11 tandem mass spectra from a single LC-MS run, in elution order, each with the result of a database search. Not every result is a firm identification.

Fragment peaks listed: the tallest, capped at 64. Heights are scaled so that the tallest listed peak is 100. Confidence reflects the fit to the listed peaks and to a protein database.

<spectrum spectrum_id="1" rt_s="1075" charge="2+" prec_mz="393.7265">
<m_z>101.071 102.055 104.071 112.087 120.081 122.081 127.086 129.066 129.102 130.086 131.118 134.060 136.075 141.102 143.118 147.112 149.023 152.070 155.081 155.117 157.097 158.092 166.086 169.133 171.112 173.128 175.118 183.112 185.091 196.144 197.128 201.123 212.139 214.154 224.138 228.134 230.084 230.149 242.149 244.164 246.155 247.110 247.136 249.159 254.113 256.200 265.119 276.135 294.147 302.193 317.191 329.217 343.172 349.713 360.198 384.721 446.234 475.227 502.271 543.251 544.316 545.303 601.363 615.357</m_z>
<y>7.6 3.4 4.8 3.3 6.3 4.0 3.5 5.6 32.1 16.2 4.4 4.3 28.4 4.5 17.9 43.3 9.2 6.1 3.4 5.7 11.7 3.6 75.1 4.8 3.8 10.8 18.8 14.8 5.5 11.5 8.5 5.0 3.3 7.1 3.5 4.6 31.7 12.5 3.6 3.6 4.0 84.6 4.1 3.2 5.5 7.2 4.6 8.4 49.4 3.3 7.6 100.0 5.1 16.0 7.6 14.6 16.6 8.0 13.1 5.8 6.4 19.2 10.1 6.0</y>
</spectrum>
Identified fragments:
  545.303 y5
  175.118 y1
  446.234 y4
  384.721 p-H2O++
  101.071 a1
  317.191 y3
  214.154 a2
  246.155 y2
  242.149 b2
  158.092 y1-NH3
  224.138 b2-H2O
  102.055 imm. E
  112.087 imm. R-NH3
First choice: QIVEAAR, probability 0.90

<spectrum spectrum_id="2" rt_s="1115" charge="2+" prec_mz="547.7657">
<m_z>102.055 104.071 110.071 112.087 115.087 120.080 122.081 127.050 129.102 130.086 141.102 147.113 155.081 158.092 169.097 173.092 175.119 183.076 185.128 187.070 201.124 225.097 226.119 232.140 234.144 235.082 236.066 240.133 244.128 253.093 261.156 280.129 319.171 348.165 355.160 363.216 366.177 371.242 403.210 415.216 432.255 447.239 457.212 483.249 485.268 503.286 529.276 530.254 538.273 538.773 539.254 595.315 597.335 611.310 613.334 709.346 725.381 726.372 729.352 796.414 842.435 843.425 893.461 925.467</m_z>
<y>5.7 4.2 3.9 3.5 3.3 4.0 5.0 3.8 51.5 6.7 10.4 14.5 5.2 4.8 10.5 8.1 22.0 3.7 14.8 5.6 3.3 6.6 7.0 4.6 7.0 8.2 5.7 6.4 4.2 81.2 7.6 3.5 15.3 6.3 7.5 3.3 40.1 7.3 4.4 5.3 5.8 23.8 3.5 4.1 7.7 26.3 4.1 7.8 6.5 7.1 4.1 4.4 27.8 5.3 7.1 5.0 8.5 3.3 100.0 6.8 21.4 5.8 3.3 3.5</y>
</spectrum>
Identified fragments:
  729.352 y6
  253.093 b2
  366.177 b3
  175.119 y1
  842.435 y7
  235.082 b2-H2O
  225.097 a2
  348.165 b3-H2O
  102.055 imm. E
  158.092 y1-NH3
  539.254 p-NH3++
  110.071 imm. H
  112.087 imm. R-NH3
First choice: DHLPEEQAR, probability 0.50

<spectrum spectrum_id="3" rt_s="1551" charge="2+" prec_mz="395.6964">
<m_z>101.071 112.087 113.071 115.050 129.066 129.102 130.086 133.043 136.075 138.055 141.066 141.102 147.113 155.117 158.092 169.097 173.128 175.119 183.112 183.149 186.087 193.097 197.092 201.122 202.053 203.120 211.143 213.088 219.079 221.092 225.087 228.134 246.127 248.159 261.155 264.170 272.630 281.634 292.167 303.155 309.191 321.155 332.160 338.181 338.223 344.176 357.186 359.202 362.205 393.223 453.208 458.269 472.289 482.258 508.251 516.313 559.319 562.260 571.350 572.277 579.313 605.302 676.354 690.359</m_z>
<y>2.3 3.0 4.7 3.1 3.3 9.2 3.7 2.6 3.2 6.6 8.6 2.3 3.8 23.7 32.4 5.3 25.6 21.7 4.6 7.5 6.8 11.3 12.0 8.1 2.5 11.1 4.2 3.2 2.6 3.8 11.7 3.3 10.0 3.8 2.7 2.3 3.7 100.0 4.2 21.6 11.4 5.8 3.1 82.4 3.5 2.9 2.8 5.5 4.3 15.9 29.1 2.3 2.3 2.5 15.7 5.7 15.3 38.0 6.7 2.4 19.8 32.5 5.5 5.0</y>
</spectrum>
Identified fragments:
  605.302 y5
  158.092 a2
  175.119 y1
  303.155 y5++
  393.223 y3
  508.251 y4
  186.087 b2
  112.087 imm. R-NH3
First choice: NAPDFAR, probability 0.85
Probable second peptide in the scan: VMTVSPR/2 at m/z 395.22, with y3 359.202, y4 458.269, y5 559.319, y6 690.359

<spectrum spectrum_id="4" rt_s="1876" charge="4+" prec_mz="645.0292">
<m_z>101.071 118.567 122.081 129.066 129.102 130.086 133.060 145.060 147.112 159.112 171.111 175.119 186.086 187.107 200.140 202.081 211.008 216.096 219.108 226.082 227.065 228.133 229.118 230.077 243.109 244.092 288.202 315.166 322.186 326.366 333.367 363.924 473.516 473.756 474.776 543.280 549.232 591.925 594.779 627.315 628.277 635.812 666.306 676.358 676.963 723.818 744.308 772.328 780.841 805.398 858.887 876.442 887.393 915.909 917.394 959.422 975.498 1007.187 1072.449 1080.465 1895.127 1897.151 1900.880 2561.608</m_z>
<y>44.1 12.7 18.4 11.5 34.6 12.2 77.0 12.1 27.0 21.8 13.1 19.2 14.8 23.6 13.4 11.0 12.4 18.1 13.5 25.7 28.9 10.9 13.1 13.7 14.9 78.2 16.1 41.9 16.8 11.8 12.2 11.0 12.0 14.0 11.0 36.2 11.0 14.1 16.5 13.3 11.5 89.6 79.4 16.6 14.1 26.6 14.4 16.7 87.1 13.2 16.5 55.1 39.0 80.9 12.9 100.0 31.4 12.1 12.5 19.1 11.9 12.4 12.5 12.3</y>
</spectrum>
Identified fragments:
  959.422 y18++
  780.841 y13++
  915.909 y17++
  666.306 y11++
  244.092 b2
  101.071 imm. Q
  887.393 y16++
  227.065 b2-NH3
  723.818 y12++
  226.082 b2-H2O
  175.119 y1
  1080.465 y21++
  216.096 a2
  322.186 y2
  772.328 y13-NH3++
  858.887 y15++
  243.109 int GGQ
  186.086 int GQ
  230.077 int ND
  145.060 int SG
  129.066 int GA
  202.081 int SGG
First choice: DQSSGGQSGGGVNDNGAHREESEFR, probability 0.90

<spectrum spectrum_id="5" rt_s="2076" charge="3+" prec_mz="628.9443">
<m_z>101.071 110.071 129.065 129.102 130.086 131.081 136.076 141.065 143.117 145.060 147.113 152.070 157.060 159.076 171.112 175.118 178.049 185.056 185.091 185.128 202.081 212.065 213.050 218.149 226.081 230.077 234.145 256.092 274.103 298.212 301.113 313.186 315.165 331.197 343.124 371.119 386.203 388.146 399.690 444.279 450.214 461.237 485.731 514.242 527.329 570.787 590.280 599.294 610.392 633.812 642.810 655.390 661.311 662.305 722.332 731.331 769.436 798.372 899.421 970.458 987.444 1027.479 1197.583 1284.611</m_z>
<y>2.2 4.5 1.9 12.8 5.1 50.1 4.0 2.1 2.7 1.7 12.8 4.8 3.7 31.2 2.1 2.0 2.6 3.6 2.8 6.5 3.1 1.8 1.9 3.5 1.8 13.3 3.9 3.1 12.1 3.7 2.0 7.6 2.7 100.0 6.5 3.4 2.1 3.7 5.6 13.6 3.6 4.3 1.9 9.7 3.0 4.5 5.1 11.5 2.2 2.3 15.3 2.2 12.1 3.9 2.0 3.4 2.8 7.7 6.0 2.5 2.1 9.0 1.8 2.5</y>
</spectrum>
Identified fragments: none
First choice: none found

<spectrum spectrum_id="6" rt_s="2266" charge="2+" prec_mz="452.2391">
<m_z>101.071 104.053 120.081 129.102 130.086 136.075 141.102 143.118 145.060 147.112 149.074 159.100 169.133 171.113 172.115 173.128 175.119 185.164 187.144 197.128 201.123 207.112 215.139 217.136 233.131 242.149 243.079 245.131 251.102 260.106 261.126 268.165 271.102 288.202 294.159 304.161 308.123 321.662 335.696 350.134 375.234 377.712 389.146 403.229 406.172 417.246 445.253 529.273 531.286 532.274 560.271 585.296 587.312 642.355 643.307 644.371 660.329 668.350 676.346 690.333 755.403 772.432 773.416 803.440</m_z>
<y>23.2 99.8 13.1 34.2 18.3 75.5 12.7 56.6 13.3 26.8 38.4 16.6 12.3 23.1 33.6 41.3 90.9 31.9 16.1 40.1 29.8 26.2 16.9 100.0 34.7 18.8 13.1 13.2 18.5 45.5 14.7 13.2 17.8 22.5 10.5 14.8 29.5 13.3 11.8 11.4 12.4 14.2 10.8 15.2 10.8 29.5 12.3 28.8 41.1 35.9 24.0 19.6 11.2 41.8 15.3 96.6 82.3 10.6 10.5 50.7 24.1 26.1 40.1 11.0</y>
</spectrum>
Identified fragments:
  104.053 imm. M
  644.371 y5
  175.119 y1
  260.106 b2
  531.286 y4
  772.432 y6
  755.403 y6-NH3
  101.071 imm. Q
  403.229 y3
  304.161 y2
  377.712 y6-H2O++
  243.079 b2-NH3
First choice: MQIQVER, probability 0.98

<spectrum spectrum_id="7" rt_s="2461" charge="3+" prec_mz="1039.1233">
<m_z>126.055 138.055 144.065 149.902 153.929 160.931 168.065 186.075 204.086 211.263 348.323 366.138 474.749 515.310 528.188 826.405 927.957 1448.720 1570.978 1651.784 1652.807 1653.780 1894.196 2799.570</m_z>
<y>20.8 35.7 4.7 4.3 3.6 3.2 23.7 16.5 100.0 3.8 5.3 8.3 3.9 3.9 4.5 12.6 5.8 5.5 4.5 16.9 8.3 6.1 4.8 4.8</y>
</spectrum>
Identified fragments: none
First choice: not identified

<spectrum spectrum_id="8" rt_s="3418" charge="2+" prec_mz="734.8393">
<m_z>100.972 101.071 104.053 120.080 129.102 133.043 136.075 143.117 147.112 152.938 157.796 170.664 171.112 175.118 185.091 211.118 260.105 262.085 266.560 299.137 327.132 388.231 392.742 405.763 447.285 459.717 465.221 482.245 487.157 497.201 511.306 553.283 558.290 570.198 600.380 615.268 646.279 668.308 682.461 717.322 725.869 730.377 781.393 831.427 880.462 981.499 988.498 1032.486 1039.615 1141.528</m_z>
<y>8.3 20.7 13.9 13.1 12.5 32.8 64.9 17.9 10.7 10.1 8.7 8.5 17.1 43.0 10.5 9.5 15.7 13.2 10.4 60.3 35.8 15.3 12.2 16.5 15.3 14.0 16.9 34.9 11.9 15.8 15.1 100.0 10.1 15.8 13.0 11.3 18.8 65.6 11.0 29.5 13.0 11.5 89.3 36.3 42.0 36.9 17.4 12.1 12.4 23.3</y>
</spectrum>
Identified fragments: none
First choice: unidentified

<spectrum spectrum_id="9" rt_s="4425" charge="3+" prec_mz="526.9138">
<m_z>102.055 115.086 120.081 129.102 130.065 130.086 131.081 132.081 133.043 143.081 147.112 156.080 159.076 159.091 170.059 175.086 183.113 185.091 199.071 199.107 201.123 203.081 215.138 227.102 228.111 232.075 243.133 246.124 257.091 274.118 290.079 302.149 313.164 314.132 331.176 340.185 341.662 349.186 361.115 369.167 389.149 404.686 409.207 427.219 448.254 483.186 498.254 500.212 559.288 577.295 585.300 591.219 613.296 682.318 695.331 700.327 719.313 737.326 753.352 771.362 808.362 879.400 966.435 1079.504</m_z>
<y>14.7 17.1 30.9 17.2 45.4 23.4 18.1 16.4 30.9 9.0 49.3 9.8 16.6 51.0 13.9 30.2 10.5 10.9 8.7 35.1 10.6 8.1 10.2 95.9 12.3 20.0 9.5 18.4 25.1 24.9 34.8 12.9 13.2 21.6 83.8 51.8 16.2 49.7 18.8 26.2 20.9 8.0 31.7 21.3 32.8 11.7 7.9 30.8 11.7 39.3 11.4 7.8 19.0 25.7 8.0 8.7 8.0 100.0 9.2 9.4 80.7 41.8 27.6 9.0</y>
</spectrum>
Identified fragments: none
First choice: no peptide assigned

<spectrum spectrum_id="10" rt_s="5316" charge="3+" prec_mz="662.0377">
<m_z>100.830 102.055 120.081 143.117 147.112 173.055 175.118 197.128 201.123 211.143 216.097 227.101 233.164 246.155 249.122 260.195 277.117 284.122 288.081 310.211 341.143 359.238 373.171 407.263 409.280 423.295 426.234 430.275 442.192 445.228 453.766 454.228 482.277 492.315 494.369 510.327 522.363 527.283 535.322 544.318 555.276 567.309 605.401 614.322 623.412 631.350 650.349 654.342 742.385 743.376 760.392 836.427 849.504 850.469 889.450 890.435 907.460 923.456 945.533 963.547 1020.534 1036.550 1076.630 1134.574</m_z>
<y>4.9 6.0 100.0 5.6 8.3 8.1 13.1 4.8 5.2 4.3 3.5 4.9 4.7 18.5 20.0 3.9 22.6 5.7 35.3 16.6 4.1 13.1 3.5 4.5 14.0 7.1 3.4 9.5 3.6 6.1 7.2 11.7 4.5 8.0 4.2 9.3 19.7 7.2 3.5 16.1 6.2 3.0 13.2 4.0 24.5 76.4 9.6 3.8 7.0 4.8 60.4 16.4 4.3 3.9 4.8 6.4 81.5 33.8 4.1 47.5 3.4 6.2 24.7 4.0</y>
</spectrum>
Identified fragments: none
First choice: no peptide assigned

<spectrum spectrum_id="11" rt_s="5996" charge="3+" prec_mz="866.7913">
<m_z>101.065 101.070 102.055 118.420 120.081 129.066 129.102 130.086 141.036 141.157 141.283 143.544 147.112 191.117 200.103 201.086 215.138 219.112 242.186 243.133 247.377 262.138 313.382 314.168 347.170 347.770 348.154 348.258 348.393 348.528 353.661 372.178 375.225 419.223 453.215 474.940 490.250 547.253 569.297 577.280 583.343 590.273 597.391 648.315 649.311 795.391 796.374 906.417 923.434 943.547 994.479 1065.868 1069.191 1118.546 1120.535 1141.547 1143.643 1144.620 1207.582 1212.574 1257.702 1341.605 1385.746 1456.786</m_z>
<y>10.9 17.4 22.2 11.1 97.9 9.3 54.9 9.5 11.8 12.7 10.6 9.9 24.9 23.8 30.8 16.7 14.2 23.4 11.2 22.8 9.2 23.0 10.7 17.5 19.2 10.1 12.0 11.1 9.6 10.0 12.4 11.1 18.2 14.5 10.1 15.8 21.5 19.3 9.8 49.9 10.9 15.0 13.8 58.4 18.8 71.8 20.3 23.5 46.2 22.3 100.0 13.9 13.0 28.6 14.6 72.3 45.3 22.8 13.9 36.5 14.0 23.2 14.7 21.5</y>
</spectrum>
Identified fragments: none
First choice: unassigned

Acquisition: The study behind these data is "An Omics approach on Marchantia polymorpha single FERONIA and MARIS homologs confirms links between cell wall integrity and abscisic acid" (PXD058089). The material is from Marchantia polymorpha. Sample details: run type: fraction series; material: thallus with rhizoids; pooled conditions: Tak-1, Tak-2, Mpfer-1, Mpmri-1; extract: strong cation exchange fractionation; fraction: SCX fraction 6. Enzyme used for proteolysis: trypsin. Note that the data were acquired on Q Exactive Plus with HCD fragmentation.